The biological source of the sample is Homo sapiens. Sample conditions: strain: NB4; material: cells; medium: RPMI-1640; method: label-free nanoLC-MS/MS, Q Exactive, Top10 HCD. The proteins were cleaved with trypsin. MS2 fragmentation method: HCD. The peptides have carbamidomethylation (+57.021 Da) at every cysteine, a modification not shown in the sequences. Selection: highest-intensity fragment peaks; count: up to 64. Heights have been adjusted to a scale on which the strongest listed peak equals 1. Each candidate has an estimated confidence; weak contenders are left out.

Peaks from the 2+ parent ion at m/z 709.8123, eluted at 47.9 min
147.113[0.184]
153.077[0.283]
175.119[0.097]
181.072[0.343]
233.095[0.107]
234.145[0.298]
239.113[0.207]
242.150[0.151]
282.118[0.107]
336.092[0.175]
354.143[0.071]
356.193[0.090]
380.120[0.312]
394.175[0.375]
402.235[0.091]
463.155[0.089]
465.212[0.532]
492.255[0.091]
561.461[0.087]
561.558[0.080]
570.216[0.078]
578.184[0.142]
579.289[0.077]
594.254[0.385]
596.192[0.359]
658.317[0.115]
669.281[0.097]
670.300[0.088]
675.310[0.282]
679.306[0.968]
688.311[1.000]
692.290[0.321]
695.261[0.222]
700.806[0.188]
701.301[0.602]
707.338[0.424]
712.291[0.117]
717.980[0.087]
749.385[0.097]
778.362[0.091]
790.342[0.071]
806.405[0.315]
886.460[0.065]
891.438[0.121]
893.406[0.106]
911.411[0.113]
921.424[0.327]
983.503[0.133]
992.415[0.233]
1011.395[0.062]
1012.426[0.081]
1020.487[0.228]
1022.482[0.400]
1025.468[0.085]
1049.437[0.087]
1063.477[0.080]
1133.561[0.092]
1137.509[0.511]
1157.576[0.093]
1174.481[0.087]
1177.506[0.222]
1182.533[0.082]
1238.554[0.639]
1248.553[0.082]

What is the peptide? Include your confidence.
[Carbamyl]-HTDTDVLEACSK (confidence 0.99)

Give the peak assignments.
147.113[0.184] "y1"
153.077[0.283] "a1"
175.119[0.097] "?"
181.072[0.343] "b1"
233.095[0.107] "?"
234.145[0.298] "y2"
239.113[0.207] "?"
242.150[0.151] "?"
282.118[0.107] "b2"
336.092[0.175] "?"
354.143[0.071] "?"
356.193[0.090] "?"
380.120[0.312] "?"
394.175[0.375] "y3"
402.235[0.091] "?"
463.155[0.089] "?"
465.212[0.532] "y4"
492.255[0.091] "?"
561.461[0.087] "?"
561.558[0.080] "?"
570.216[0.078] "?"
578.184[0.142] "?"
579.289[0.077] "?"
594.254[0.385] "y5"
596.192[0.359] "?"
658.317[0.115] "?"
669.281[0.097] "?"
670.300[0.088] "?"
675.310[0.282] "?"
679.306[0.968] "?"
688.311[1.000] "?"
692.290[0.321] "?"
695.261[0.222] "?"
700.806[0.188] "prec-H2O++"
701.301[0.602] "prec-NH3++"
707.338[0.424] "y6"
712.291[0.117] "b6"
717.980[0.087] "?"
749.385[0.097] "?"
778.362[0.091] "?"
790.342[0.071] "?"
806.405[0.315] "y7"
886.460[0.065] "?"
891.438[0.121] "?"
893.406[0.106] "?"
911.411[0.113] "?"
921.424[0.327] "y8"
983.503[0.133] "?"
992.415[0.233] "?"
1011.395[0.062] "?"
1012.426[0.081] "?"
1020.487[0.228] "?"
1022.482[0.400] "y9"
1025.468[0.085] "?"
1049.437[0.087] "?"
1063.477[0.080] "?"
1133.561[0.092] "?"
1137.509[0.511] "y10"
1157.576[0.093] "?"
1174.481[0.087] "?"
1177.506[0.222] "?"
1182.533[0.082] "?"
1238.554[0.639] "y11"
1248.553[0.082] "?"

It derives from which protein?
Cohesin subunit SA-2 (STAG2, Q8N3U4), residues 623 to 634.

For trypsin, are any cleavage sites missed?
No site was missed.